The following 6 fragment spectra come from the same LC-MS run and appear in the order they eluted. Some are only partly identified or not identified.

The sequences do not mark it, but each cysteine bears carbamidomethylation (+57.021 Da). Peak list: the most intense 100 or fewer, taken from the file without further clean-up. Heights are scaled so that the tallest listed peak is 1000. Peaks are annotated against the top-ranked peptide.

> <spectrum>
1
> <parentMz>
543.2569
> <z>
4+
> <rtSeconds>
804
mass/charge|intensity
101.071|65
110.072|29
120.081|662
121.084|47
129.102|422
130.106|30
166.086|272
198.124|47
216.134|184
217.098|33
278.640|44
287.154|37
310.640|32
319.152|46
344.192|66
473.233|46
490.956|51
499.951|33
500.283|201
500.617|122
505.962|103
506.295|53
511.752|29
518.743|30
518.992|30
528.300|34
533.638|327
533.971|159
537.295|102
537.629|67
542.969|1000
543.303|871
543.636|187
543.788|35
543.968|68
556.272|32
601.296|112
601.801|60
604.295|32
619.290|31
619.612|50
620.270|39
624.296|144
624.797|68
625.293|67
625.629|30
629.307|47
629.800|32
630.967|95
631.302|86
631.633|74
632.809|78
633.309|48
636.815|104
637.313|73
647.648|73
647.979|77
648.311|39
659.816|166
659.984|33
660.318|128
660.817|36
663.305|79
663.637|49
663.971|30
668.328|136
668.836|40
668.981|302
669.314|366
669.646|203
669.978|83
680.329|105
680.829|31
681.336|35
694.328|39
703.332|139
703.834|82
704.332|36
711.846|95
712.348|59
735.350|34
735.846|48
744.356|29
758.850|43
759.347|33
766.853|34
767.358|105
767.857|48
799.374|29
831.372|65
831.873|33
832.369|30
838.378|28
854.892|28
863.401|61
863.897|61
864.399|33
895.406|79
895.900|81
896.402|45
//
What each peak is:
y1+ +F 166.09
y12++ 604.30
y13++ +G 632.81
y14++ +A 668.33
y15++ +S 711.85
b2+ +SK 216.13
b3+ +Q 344.19
b4+ +E 473.23
b5+ +M[Oxidation] 620.27
b5++ 310.64
b19+++ 630.97
b20+++ +N 668.98
y13-NH3++ 624.30
y14-NH3++ 659.82
y15-NH3++ 703.33
y16-NH3++ 767.36
b2-H2O+ 198.12
b5-CH4SO+ 556.27
imm. Q 101.07
imm. F 120.08
imm. F iso1 121.08
y13-NH3++ iso1 624.80
y13-NH3++ iso2 625.29
b19+++ iso1 631.30
b19+++ iso2 631.63
y13++ iso1 633.31
y14-NH3++ iso1 660.32
y14-NH3++ iso2 660.82
b20+++ iso1 669.31
b20+++ iso2 669.65
b20+++ iso3 669.98
y15-NH3++ iso1 703.83
y15-NH3++ iso2 704.33
y15++ iso1 712.35
y16-NH3++ iso1 767.86
Peptide: SKQEM[Oxidation]QSAGSQRGR[Dimethyl]GGGSGNF (weak); SKQEM[Oxidation]QSAGSQR[Dimethyl]GRGGGSGNF (weak)

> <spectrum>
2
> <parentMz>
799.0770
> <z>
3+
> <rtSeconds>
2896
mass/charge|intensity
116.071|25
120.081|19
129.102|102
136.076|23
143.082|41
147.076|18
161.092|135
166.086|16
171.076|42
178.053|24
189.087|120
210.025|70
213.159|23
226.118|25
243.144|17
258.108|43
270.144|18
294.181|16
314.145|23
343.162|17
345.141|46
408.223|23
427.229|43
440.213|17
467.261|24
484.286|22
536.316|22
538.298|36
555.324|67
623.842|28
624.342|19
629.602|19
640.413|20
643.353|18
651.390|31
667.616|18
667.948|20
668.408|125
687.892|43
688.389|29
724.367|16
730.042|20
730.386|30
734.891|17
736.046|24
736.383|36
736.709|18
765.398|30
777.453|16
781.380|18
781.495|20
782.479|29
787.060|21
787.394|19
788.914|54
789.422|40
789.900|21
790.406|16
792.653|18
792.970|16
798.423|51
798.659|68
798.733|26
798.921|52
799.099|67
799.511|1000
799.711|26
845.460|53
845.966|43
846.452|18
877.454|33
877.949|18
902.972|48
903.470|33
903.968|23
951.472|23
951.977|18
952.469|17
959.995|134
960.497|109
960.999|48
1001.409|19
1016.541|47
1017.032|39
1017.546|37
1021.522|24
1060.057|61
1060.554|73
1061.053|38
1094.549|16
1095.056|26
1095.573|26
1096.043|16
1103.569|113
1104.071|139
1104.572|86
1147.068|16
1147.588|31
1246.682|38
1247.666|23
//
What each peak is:
y1+ +F 166.09
y2+ +K 294.18
y3+ +N 408.22
y4+ +K 536.32
y6+ +QL 777.45
y10+ 1246.68
y10++ 623.84
y11++ +K 687.89
y13++ +SD 788.91
y14++ +I 845.46
y15++ +D 902.97
y16++ +N 960.00
y17++ +L 1016.54
y18++ +S 1060.06
y19++ +S 1103.57
y19+++ 736.05
y20++ +S 1147.07
b2+ +TS 189.09
y16-NH3++ 951.47
y19-H2O++ 1094.55
y19-NH3++ 1095.06
b2-H2O+ 171.08
b3-H2O+ 258.11
b4-H2O+ 345.14
a2+ 161.09
internal-KN 243.14
internal-LND 343.16
internal-QLKN 484.29
imm. F 120.08
y10++ iso1 624.34
y11++ iso1 688.39
y19+++ iso1 736.38
y13++ iso1 789.42
y14++ iso1 845.97
y15++ iso1 903.47
y15++ iso2 903.97
y16-NH3++ iso1 951.98
y16++ iso1 960.50
y16++ iso2 961.00
y18++ iso1 1060.55
y18++ iso2 1061.05
y19++ iso1 1104.07
y19++ iso2 1104.57
Peptide: TSSSLNDISDKPEKDQLKNKF at M+1 (very strong)
PTMs: none

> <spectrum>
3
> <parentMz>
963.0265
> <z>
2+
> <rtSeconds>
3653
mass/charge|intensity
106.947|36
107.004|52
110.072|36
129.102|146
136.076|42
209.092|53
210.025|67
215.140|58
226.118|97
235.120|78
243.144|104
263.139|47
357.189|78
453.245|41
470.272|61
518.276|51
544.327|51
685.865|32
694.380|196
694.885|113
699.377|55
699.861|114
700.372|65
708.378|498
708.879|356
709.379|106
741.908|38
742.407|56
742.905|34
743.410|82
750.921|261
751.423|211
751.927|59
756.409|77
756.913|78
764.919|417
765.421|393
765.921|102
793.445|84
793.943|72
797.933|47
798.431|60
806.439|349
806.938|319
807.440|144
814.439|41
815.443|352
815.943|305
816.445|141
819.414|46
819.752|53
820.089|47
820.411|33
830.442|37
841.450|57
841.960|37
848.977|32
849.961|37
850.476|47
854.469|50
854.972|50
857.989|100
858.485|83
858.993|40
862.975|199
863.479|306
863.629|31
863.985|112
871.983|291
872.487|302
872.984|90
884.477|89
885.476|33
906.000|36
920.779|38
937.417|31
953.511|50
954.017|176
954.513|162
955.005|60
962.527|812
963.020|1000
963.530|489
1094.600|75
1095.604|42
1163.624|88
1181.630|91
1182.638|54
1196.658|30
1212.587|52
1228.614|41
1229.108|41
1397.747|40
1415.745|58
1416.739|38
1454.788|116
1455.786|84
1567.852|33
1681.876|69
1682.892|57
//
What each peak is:
y6+ 743.41
y7+ +S 830.44
y10+ +RPL 1196.66
y12+ +SN 1397.75
y12++ 699.38
y13+ +G 1454.79
y14+ +I 1567.85
y15+ +N 1681.88
y15++ 841.45
b2+ +NK 243.14
b3+ +N 357.19
b4+ +I 470.27
b8+ 884.48
b10+ +PL 1094.60
b11+ +S 1181.63
b13+ +PH 1415.75
b13++ 708.38
b14++ +I 764.92
b15++ +T 815.44
b16++ +I 871.98
b2-NH3+ 226.12
b4-NH3+ 453.25
b11-H2O+ 1163.62
b13-NH3++ 699.86
b14-NH3++ 756.41
b15-H2O++ 806.44
b16-H2O++ 862.98
b16-NH3++ 863.48
parent-H2O++ 953.51
parent-NH3++ 954.02
parent++ 962.53
internal-IT 215.14
internal-PH 235.12
imm. H 110.07
imm. Y 136.08
b13++ iso1 708.88
b13++ iso2 709.38
b14-NH3++ iso1 756.91
b14++ iso1 765.42
b14++ iso2 765.92
b15-H2O++ iso1 806.94
b15-H2O++ iso2 807.44
b15++ iso1 815.94
b15++ iso2 816.45
b16-NH3++ iso1 863.99
b16++ iso1 872.49
b16++ iso2 872.98
b8+ iso1 885.48
parent-NH3++ iso1 954.51
parent++ iso1 963.02
parent++ iso2 963.53
b10+ iso1 1095.60
b11+ iso1 1182.64
b13+ iso1 1416.74
y13+ iso1 1455.79
y15+ iso1 1682.89
Peptide: NKNIGSNRPLSPHITIY at M+1 (very strong)
PTMs: none

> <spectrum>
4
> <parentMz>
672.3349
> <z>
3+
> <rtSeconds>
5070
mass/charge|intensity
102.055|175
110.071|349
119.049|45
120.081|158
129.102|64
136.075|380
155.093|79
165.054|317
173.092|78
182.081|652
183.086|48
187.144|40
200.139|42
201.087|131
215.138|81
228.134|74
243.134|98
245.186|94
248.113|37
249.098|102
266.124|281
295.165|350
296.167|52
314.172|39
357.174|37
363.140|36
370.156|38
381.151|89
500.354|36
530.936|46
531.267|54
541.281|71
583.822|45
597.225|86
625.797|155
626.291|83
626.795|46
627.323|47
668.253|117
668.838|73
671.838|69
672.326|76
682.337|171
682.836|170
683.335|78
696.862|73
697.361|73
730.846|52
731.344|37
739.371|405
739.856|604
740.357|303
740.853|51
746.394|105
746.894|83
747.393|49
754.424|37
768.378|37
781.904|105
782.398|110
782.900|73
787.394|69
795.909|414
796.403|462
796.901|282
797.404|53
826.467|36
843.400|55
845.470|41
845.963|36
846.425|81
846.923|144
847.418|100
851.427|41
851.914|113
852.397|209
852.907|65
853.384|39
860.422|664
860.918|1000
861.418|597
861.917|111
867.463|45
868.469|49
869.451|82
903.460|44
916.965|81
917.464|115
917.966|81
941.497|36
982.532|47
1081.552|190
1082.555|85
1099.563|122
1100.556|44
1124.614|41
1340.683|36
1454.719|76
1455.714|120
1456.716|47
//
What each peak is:
y1+ +Y 182.08
y2+ +L 295.17
b2+ +HQ 266.12
b3+ +D 381.15
b5+ +SE 597.23
b7++ +AA 370.16
b11++ 625.80
b12++ +I 682.34
b14++ +NL 795.91
b15++ +E 860.42
b16++ +L 916.97
b2-H2O+ 248.11
b2-NH3+ 249.10
b3-H2O+ 363.14
b13-NH3++ 730.85
b14-NH3++ 787.39
b15-NH3++ 851.91
internal-EA-CO 173.09
internal-IN-CO 200.14
internal-EA 201.09
internal-LE-CO 215.14
internal-IN 228.13
internal-LE 243.13
internal-NLE 357.17
imm. E 102.06
imm. H 110.07
imm. Y 136.08
y1+ iso1 183.09
y2+ iso1 296.17
b12++ iso1 682.84
b12++ iso2 683.34
b13-NH3++ iso1 731.34
b14++ iso1 796.40
b14++ iso2 796.90
b14++ iso3 797.40
b15++ iso1 860.92
b15++ iso2 861.42
b15++ iso3 861.92
b16++ iso1 917.46
b16++ iso2 917.97
Peptide: HQDSEAAINRQINLELY at M+1 (weak); HQDSEAAINRQIN[Deamidated]LELY (very weak)

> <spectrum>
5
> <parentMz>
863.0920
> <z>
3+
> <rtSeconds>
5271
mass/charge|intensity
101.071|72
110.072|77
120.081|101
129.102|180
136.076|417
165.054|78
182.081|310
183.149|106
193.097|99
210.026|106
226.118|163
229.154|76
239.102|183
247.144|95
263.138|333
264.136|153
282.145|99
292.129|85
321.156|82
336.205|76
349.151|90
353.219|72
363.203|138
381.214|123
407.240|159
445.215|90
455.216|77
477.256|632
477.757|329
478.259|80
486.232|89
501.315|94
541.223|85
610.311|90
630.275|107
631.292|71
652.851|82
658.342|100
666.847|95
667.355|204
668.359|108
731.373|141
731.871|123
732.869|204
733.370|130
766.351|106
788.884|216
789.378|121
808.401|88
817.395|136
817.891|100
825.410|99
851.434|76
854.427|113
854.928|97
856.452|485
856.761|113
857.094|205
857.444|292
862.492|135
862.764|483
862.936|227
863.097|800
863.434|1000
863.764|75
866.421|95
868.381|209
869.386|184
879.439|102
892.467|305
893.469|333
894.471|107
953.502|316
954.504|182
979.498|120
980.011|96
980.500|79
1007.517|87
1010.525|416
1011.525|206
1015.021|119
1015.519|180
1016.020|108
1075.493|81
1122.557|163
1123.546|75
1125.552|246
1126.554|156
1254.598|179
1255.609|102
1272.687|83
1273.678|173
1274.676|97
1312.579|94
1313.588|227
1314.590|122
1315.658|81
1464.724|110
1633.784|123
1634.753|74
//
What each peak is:
y5+ 501.32
y8+ +PEE 856.45
y9+ +P 953.50
y9++ 477.26
y10+ +G 1010.53
y11+ +D 1125.55
y12+ +E 1254.60
y14+ +PL 1464.72
y14++ 732.87
y16++ +KD 854.43
y18++ +HL 979.50
y19++ +A 1015.02
b8+ 766.35
b9+ +L 879.44
b10+ +K 1007.52
b11+ +D 1122.56
b12++ +P 610.31
b13++ +L 666.85
b14++ +E 731.37
b15++ +D 788.88
b16+ +G 1633.78
b16++ 817.40
b6-NH3+ 541.22
b13-NH3+ 1315.66
b13-NH3++ 658.34
b16-H2O++ 808.40
a9+ 851.43
parent-H2O+++ 856.76
parent-NH3+++ 857.09
parent+++ 862.76
internal-DPLE 455.22
imm. H 110.07
y9++ iso1 477.76
y9++ iso2 478.26
b13++ iso1 667.36
b14++ iso1 731.87
y14++ iso1 733.37
b16++ iso1 817.89
y16++ iso1 854.93
parent+++ iso1 863.10
parent+++ iso2 863.43
parent+++ iso3 863.76
y9+ iso1 954.50
y10+ iso1 1011.53
y19++ iso1 1015.52
y19++ iso2 1016.02
y11+ iso1 1126.55
y12+ iso1 1255.61
Peptide: GSADNIAHLKDPLEDGPPEEAARAL at M+1 (strong)
PTMs: none

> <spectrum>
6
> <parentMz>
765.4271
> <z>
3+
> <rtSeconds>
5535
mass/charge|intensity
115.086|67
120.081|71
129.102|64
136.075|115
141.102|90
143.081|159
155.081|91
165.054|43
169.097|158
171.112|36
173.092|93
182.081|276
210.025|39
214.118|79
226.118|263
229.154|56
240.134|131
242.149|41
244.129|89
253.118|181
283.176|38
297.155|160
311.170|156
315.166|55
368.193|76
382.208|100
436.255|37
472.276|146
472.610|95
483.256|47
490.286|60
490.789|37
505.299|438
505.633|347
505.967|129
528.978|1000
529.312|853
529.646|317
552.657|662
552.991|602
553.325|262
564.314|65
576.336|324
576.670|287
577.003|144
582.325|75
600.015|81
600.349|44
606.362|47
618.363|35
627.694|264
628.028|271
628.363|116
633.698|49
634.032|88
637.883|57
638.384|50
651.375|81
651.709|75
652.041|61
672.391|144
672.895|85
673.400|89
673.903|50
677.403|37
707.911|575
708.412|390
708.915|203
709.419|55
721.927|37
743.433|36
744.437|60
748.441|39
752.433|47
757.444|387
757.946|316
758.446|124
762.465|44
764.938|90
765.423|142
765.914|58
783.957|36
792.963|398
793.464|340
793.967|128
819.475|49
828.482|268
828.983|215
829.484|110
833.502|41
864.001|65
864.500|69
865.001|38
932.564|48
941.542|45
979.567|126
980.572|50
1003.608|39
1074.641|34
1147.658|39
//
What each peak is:
y1+ +Y 182.08
y2+ +A 253.12
b2+ +AP 169.10
b3+ +A 240.13
b4+ +A 311.17
b5+ +A 382.21
b6+ +T 483.26
b7+ +V 582.33
b9+ +AV 752.43
b11+ +AR 979.57
b11++ 490.29
b13+ +PA 1147.66
b15++ +PV 672.39
b16++ +A 707.91
b17++ +V 757.44
b18++ +A 792.96
b19++ +A 828.48
b20++ +A 864.00
b7-H2O+ 564.31
b17-H2O++ 748.44
b18-H2O++ 783.96
b19-H2O++ 819.48
a2+ 141.10
a4+ 283.18
internal-AA-CO 115.09
internal-AA 143.08
internal-AT-H2O 155.08
internal-VA 171.11
internal-AT 173.09
internal-AAA 214.12
internal-AAT-H2O 226.12
internal-AVA 242.15
internal-AAT 244.13
internal-AAAT 315.17
internal-PAPVA 436.26
imm. Y 136.08
b11++ iso1 490.79
b15++ iso1 672.90
b15++ iso2 673.40
b15++ iso3 673.90
b16++ iso1 708.41
b16++ iso2 708.92
b16++ iso3 709.42
b17++ iso1 757.95
b17++ iso2 758.45
b18++ iso1 793.46
b18++ iso2 793.97
b19++ iso1 828.98
b19++ iso2 829.48
b20++ iso1 864.50
b20++ iso2 865.00
b11+ iso1 980.57
Peptide: APAAATVAVARPAPVAVAAAATAAAY at M+1 (very strong)
PTMs: none

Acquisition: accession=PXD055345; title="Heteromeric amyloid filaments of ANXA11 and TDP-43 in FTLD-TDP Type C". The sample derives from Homo sapiens. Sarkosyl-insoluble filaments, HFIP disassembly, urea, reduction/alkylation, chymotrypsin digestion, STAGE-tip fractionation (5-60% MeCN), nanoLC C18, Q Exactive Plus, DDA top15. Sample details: material: prefrontal cortex, sarkosyl-insoluble filament extract; clinical group: FTLD-TDP type C; extract: sarkosyl-insoluble, chymotrypsin digest; fraction: 2. Cleavage enzyme: chymotrypsin. Acquired on Q Exactive Plus with HCD.